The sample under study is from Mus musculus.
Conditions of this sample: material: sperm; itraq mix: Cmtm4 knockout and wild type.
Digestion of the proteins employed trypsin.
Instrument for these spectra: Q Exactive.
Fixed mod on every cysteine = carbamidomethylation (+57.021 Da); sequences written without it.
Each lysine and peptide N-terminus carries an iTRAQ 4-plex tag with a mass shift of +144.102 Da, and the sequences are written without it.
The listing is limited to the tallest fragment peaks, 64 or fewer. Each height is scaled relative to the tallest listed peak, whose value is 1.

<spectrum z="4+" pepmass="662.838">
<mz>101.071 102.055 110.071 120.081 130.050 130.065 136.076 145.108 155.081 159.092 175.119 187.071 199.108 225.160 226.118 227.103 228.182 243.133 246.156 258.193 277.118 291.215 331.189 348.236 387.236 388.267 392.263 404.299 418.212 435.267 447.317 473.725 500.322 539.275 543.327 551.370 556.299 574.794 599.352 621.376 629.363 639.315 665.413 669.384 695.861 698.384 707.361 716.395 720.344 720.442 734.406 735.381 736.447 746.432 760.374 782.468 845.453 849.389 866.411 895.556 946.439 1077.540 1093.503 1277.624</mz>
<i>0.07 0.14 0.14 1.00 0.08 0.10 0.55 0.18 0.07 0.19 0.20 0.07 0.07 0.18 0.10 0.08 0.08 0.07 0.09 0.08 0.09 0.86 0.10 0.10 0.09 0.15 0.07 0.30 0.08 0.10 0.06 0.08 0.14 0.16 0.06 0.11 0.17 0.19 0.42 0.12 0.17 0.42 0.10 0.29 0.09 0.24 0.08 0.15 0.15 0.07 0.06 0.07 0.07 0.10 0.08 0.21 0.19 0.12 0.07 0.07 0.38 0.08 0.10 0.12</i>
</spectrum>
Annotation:
immonium Q: 101.07
immonium E: 102.06
immonium F: 120.08
immonium Y: 136.08
whole tag: 145.11
int(LE): 243.13
y1: 291.22
y2: 404.30
b5++: 418.21
b7++: 539.28
y3: 551.37
y8-H2O++: 556.30
b8++: 574.79
b9++: 639.32
y4: 665.41
b10++: 695.86
b4: 707.36
y5: 736.45
b11++: 760.37
b13-H2O++: 866.41
b7: 1077.54
b9: 1277.62
Best match: RYQDQLEAEIEETYANFIK
Confidence: 0.99
Lower-ranked matches: n/a
Modifications: only the fixed ones
Molecular formula: C113[13C]6H182N28[15N]2O38
Explained intensity: 48%
Measured neutral mass: 2647.323 Da
Order taken from the database: R1-D4, L6-E7, E12-Y14